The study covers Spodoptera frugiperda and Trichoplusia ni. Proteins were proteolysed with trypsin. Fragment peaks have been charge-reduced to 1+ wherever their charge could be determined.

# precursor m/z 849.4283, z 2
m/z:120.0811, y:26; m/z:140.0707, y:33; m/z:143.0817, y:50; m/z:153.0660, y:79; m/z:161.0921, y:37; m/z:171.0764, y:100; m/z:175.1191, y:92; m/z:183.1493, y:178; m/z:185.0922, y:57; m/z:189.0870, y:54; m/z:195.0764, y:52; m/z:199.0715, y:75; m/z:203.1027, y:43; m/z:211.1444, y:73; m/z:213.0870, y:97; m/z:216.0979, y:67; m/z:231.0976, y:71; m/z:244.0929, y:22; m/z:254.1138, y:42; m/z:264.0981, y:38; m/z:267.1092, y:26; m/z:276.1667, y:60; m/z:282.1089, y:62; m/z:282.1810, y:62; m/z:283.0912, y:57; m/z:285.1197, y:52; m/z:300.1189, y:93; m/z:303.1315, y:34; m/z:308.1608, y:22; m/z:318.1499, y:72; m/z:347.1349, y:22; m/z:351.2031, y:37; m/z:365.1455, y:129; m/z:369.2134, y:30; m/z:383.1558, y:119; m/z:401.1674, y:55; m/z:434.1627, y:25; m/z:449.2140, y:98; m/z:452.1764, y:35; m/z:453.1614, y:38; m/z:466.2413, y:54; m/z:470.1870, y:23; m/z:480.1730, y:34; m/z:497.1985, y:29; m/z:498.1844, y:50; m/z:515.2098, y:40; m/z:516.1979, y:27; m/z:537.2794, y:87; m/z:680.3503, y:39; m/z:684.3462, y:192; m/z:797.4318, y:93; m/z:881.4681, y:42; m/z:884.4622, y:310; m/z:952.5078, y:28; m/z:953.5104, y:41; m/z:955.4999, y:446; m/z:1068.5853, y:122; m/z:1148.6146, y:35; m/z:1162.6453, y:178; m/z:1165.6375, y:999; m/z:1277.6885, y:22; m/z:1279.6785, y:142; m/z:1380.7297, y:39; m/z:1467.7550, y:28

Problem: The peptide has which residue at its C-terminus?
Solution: Arginine, i.e. R.

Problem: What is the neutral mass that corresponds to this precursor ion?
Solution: 1696.842 Da; that is (m/z − 1.00728) times 2.

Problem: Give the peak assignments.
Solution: 120.0811: imm F, 161.0921: internal-TS-CO, 171.0764: internal-TS-H2O, 175.1191: y1, 183.1493: internal-PI-CO, 189.0870: internal-TS, 203.1027: a2, 211.1444: internal-PI, 213.0870: b2-H2O, 216.0979: internal-TN, 231.0976: b2, 276.1667: y2, 282.1810: internal-PIA, 285.1197: internal-STN-H2O, 300.1189: b3-H2O, 303.1315: internal-STN, 369.2134: internal-PIAS, 401.1674: b4-H2O, 449.2140: y3-NH3, 466.2413: y3, 515.2098: b5-H2O, 516.1979: b5-NH3, 537.2794: y4, 684.3462: y5, 797.4318: y6, 884.4622: y7, 955.4999: y8, 1068.5853: y9, 1148.6146: y10-NH3, 1165.6375: y10, 1279.6785: y11, 1380.7297: y12, 1467.7550: y13

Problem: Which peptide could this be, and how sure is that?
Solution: ETSTNPIASIFAW[Trp->Kynurenin]TR
Posterior probability: 90%

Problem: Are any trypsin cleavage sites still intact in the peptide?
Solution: No missed cleavages.

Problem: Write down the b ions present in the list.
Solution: b2.